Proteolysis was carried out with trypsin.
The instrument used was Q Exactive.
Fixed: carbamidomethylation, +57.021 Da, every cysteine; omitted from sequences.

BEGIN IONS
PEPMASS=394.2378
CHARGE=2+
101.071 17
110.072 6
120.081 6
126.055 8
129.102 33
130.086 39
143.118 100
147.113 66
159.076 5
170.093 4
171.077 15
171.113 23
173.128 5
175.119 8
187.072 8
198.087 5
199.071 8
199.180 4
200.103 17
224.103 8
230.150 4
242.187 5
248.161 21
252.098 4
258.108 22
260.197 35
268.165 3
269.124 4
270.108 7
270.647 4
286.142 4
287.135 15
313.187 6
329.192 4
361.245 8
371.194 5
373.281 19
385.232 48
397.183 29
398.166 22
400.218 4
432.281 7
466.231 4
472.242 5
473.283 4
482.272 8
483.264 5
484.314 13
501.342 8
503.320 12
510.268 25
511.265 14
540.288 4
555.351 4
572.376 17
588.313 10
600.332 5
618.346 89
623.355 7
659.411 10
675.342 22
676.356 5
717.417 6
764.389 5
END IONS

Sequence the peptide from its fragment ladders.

Taking the precursor at m/z 394.2378 with its charge of 2+, we get a neutral mass of 786.461 Da.

y ions in order from the C-terminus, measured from water plus a proton (19.018):
y1 147.113: +128.095 = K
y2 260.197: +113.084 = L/I
y3 373.281: +113.084 = L/I
y4 501.342: +128.061 = Q
y5 572.376: +71.034 = A
y6 659.411: +87.035 = S
Last y ion to whole peptide (MH+): 128.06 = Q

For the matched peptide, QSAQILK, the calculated mass is 786.460 Da. The ladders do not distinguish L from I.

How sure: almost certain
Ions assigned: a1 = 101.07 | y1-H2O = 129.10 | y1-NH3 = 130.09 | y1 = 147.11 | internal-SA = 159.08 | b2-H2O = 198.09 | b2-NH3 = 199.07 | internal-AQ = 200.10 | y2-H2O = 242.19 | y2 = 260.20 | b3-H2O = 269.12 | b3-NH3 = 270.11 | b3 = 287.14 | internal-AQI = 313.19 | y3 = 373.28 | p-H2O++ = 385.23 | b4-H2O = 397.18 | b4-NH3 = 398.17 | internal-SAQI = 400.22 | y4-NH3 = 484.31 | y4 = 501.34 | b5-H2O = 510.27 | y5-NH3 = 555.35 | y5 = 572.38 | b6-H2O = 623.36 | y6 = 659.41